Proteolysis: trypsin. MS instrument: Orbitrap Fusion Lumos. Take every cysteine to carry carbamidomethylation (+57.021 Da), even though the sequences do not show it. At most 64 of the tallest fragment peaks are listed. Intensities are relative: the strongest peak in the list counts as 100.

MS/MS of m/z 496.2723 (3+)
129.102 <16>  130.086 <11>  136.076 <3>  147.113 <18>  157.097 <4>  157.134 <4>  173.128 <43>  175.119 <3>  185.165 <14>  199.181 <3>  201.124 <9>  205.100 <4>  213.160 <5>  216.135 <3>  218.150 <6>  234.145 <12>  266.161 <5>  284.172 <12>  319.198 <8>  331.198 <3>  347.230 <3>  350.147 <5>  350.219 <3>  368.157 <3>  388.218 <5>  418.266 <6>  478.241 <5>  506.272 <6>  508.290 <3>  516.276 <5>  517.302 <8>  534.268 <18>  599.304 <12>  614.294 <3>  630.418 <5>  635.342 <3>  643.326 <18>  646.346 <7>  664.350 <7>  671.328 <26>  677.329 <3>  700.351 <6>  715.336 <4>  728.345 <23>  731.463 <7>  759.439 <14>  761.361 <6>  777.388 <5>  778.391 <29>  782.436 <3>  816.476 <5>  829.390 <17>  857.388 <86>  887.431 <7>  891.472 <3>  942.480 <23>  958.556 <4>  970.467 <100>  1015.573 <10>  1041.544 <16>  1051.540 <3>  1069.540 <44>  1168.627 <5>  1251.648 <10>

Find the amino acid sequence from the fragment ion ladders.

Precursor: m/z 496.2723; charge: 3+; neutral mass: 1485.795 Da.

For the y series, read from the C-terminus and start from water plus a proton (19.018):
y1 147.113: +128.095 = K
y2 218.150: +71.037 = A
y3 319.198: +101.048 = T
y4 418.266: +99.068 = V
y6 630.418: +212.152 = maybe L/I + V; order not shown
y8 816.476: +186.058 = maybe A + D, or E + G; order not shown
Final y -> MH+: 670.33 = a gap (residues unknown)

b ladder from the N-terminus, baseline proton = 1.007:
b? 534.268: +533.261 = a gap (residues unknown)
b? 671.328: +137.060 = H
b? 728.345: +57.017 = G
b? 857.388: +129.043 = E
b? 970.467: +113.079 = L/I
b? 1069.540: +99.073 = V
b? 1168.627: +99.087 = V
From the last b ion up to MH+ less water: 300.16 = a gap (residues unknown)

Putting the steps together: [gap 533.261]HGELVVTAK. This is not a full sequence. Leu and Ile weigh the same, so both are written L.

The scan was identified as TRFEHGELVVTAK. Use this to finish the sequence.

TRFE weighs 533.260, for the gap of 533.261.
Calculated mass 1485.794 Da; observed 1485.795 Da.

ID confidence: almost certain, 99%
Identified fragments: {"y1-H2O": 129.102, "y1-NH3": 130.086, "y1": 147.113, "y2-NH3": 201.124, "y2": 218.150, "y3": 319.198, "y4": 418.266, "a4": 506.272, "b4": 534.268, "y6": 630.418, "b11++": 635.342, "a5": 643.326, "b5": 671.328, "a6": 700.351, "b6": 728.345, "y8": 816.476, "a7": 829.390, "b7": 857.388, "a8": 942.480, "b8": 970.467, "a9": 1041.544, "b9-H2O": 1051.540, "b9": 1069.540, "b10": 1168.627, "b11-H2O": 1251.648}
Another precursor seems to contribute: VINFGAGPSK (2+), giving b2 213.160, y2 234.145, y3 331.198, y4 388.218, y6 516.276, y8 777.388